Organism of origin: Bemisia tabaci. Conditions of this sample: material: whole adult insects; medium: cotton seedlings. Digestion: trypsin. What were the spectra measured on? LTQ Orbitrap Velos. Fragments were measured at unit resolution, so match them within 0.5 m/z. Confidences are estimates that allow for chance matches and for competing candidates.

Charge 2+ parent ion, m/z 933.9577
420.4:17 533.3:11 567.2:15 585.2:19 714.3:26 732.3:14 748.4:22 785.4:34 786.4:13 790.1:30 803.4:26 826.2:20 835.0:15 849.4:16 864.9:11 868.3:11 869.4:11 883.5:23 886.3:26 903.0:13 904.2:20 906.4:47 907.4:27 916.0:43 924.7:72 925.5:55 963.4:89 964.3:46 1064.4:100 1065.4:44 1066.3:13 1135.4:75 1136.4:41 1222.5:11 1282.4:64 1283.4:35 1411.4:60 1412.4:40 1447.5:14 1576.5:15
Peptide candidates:
* TPTGVEFATGGTSQIESGK - confident
Chemical formula: C79H127N21O31; Theoretical neutral mass: 1865.9007 Da; Matched intensity: 82%; Bond coverage: 13 of 18; Neutral mass: 1865.901 Da; Order not shown by the fragments: T3-V5, S13-Q14, S17-K19
Labelled peaks: y11 at 1064.4, y10 at 963.4, y12 at 1135.4, prec-H2O²⁺ at 924.7, y13 at 1282.4, y14 at 1411.4, y9 at 906.4, y10 13C at 964.3, y11 13C at 1065.4, y12 13C at 1136.4, y14 13C at 1412.4, y13 13C at 1283.4, b8-H2O at 785.4, y9 13C at 907.4, b7-H2O at 714.3, b9-H2O at 886.3, b8 at 803.4, y18²⁺ at 883.5, y7 at 748.4, b9 at 904.2, b6 at 585.2, y8 at 849.4, b16 at 1576.5, y17²⁺ at 835.0, b6-H2O at 567.2, b7 at 732.3, b15 at 1447.5, b8-H2O 13C at 786.4, y5 at 533.3